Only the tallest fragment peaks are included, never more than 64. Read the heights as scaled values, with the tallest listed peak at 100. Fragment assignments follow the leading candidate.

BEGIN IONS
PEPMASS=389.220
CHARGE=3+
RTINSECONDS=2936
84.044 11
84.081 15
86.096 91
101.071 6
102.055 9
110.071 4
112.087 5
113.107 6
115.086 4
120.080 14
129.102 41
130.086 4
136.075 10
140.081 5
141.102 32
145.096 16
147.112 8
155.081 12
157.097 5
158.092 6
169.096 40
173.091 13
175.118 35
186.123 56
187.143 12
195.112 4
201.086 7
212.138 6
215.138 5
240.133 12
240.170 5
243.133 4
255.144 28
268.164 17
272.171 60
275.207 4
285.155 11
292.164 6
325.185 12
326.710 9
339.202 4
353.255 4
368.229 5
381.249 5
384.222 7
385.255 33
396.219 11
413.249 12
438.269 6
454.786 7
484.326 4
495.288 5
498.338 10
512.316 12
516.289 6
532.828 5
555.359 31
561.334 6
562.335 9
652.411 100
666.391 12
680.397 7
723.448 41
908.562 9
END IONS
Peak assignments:
147.11 → y1
275.21 → y2
438.27 → y3
680.40 → y5
173.09 → b2
129.10 → y1-H2O
130.09 → y1-NH3
155.08 → b2-H2O
145.10 → a2
84.04 → immonium E-H2O
84.08 → immonium K-NH3
86.10 → immonium L/I
102.06 → immonium E
136.08 → immonium Y
Best match: TAEALELYKK (0.99)
Molecular formula: C53H88N12O17
Monoisotopic mass: 1164.6390 Da
Matched intensity: 25%

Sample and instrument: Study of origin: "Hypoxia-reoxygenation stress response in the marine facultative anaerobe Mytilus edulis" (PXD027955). The sample is from Mytilus edulis. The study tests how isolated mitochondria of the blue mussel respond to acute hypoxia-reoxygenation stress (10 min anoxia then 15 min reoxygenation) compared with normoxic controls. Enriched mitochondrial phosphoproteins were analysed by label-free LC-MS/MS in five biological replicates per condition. Sample details: material: digestive gland mitochondria; extract: phosphoprotein enrichment; treatment: normoxic control. The sample was digested using trypsin. The mass spectrometer was Q Exactive.